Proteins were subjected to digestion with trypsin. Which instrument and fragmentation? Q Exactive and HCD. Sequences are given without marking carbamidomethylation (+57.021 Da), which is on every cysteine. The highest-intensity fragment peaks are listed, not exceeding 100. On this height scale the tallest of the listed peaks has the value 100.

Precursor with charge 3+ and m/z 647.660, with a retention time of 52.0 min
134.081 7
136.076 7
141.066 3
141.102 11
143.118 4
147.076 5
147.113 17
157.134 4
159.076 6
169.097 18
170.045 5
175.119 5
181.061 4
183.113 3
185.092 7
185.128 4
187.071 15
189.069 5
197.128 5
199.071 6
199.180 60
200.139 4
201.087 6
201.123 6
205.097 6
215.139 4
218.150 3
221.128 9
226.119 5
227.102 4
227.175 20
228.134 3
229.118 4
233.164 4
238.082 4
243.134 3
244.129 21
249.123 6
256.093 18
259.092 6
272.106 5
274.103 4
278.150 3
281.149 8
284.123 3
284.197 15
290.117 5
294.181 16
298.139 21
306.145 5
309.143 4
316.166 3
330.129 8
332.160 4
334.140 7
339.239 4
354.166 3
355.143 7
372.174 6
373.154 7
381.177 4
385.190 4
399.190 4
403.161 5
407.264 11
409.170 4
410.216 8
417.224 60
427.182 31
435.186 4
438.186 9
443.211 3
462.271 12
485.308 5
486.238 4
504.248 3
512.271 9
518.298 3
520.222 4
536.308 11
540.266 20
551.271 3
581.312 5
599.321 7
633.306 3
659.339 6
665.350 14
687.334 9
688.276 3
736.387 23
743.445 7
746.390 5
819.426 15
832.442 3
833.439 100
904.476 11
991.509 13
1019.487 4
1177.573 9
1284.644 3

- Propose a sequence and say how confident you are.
  IIGMTTFGESAPAEELFK
Estimated confidence: very high

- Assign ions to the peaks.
  141.07 = SA-H2O internal; 141.10 = AP-CO internal; 147.11 = y1; 159.08 = SA internal; 169.10 = AP internal; 187.07 = GE internal; 189.07 = GM internal; 199.18 = a2; 201.09 = AE internal; 205.10 = FG internal; 215.14 = EL-CO internal; 221.13 = TF-CO internal; 227.18 = b2; 243.13 = EL internal; 249.12 = TF internal; 256.09 = GES-H2O internal; 259.09 = EE internal; 272.11 = GMT-H2O internal; 274.10 = GES internal; 284.20 = b3; 290.12 = GMT internal; 294.18 = y2; 298.14 = PAE internal; 306.15 = TFG internal; 330.13 = AEE internal; 334.14 = FGE internal; 354.17 = EEL-H2O internal; 372.17 = EEL internal; 407.26 = y3; 417.22 = y7++; 427.18 = PAEE internal; 435.19 = TFGE internal; 443.21 = AEEL internal; 518.30 = y4-H2O; 536.31 = y4; 540.27 = PAEEL internal; 599.32 = b6-H2O; 665.35 = y5; 687.33 = PAEELF internal; 736.39 = y6; 746.39 = b7-H2O; 833.44 = y7; 904.48 = y8; 991.51 = y9; 1019.49 = b10-H2O; 1177.57 = y11

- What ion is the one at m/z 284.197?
  The signal at m/z 284.197 is annotated b3: the first 3 residues (IIG), charge 1+.

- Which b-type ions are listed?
  b2 and b3.

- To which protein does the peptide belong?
  Transketolase (tktA, B6ERE1), residues 628 to 645.